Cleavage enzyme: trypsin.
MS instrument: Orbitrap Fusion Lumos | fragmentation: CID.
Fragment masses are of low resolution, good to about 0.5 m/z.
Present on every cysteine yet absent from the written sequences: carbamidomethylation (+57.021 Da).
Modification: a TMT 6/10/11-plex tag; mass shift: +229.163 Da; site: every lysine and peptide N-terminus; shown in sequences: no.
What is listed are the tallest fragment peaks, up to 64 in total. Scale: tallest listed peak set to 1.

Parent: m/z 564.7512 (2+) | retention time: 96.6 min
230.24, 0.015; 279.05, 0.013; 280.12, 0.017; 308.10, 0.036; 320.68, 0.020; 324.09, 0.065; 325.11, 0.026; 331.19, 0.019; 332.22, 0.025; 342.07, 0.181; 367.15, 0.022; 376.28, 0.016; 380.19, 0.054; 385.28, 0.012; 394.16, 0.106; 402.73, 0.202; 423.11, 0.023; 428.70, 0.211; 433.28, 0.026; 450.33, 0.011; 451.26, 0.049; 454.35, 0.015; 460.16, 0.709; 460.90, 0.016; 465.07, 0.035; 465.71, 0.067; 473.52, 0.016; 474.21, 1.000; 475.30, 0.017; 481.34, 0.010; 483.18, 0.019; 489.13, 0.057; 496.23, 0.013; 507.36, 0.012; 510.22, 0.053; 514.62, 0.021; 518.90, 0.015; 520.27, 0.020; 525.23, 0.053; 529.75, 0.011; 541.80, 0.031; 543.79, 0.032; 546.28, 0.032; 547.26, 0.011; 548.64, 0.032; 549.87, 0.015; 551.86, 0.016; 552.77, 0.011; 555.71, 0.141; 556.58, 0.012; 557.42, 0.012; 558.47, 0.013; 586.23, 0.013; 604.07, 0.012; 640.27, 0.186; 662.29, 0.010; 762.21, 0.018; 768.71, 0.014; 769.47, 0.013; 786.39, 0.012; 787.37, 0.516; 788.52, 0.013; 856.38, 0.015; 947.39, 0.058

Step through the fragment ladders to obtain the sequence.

The precursor is at m/z 564.7512, its charge is 2+, and its neutral mass is 1127.488 Da.

b series, read from the N-terminus, starting from a proton (1.007):
b1 367.15: +366.14 = H with the terminal +229.16
b3 525.23: +158.08 = perhaps A + S, or G + T (order unknown)
b4 640.27: +115.04 = D
b5 787.37: +147.10 = F
b6 947.39: +160.02 = C(+57.02)
From the last b ion up to MH+ less water: 163.09 = Y

The steps fix H[158.08]DFCY, where a mass stands for residues that they leave open.

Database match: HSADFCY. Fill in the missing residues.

158.08 Da is SA, whose residues add up to 158.069.
Total: 1127.491 Da calculated, 1127.488 Da from the precursor.

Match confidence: very strong
Identified fragments: [(342.07, "y2"), (489.13, "y3"), (367.15, "b1"), (525.23, "b3"), (640.27, "b4"), (787.37, "b5"), (394.16, "b5²⁺"), (947.39, "b6"), (474.21, "b6²⁺"), (324.09, "y2-H2O"), (555.71, "parent-H2O²⁺"), (788.52, "b5 13C")]